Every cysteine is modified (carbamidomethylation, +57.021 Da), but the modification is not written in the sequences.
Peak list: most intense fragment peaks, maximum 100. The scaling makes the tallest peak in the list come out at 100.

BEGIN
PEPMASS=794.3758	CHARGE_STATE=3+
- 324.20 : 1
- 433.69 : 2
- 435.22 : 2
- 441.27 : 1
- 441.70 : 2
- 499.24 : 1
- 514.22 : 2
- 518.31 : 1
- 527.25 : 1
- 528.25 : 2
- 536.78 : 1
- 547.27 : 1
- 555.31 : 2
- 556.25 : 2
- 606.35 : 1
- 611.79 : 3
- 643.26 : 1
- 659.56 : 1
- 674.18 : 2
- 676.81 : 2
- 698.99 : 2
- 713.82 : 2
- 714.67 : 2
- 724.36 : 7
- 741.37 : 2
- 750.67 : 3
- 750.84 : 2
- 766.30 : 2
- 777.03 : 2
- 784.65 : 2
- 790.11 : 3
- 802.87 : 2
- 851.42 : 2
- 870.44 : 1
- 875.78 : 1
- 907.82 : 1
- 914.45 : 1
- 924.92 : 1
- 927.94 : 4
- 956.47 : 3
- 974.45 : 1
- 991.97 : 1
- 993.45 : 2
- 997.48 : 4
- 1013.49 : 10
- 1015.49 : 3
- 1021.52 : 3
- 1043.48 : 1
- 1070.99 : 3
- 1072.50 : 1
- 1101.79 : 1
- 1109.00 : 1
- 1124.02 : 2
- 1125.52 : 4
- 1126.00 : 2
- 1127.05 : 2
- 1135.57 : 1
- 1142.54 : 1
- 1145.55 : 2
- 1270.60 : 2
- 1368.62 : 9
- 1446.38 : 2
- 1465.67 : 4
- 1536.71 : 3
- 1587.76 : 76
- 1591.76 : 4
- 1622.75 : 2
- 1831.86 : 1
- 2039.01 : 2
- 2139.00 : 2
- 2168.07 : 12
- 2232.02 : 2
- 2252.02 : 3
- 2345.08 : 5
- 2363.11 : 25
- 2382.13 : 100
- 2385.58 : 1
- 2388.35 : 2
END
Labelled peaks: y6++ = 435.22; y4 = 527.25; b10-H2O++ = 547.27; b11-NH3++ = 611.79; y5-NH3 = 724.36; y5 = 741.37; y12++ = 750.84; y6-H2O = 851.42; b16++ = 927.94; y7 = 956.47; y8 = 1013.49; b19++ = 1125.52; y9 = 1142.54; y10 = 1270.60; b12 = 1368.62; b15-H2O = 1622.75; y18 = 2139.00; b19-H2O = 2232.02
Best candidate: ELGTLHTEETQEGSQK(hib)HEEL
Match confidence: fairly confident
Mods: hydroxyisobutyrylation on K16
Mass error: +1.1 ppm
Explained intensity: 15%
Backbone bonds with an ion: 10 of 19
Protein: UDP-glucose:glycoprotein glucosyltransferase 1 (Uggt1, Q6P5E4)
Position in protein: 1532-1551
Organism: Mus musculus
Neutral mass: 2380.106 Da
Order taken from the database: E1-L2, G3-E8, E9-T10, H17-E19

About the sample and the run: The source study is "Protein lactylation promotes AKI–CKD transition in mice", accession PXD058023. Source species: Mus musculus. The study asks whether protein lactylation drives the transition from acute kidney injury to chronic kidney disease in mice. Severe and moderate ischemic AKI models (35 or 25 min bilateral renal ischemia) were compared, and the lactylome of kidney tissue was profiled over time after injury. Conditions of this sample: material: kidney. Enzyme: trypsin. The instrument in this experiment was timsTOF Pro. Processing: isotope clusters collapsed and converted to charge 1; other peaks left as measured.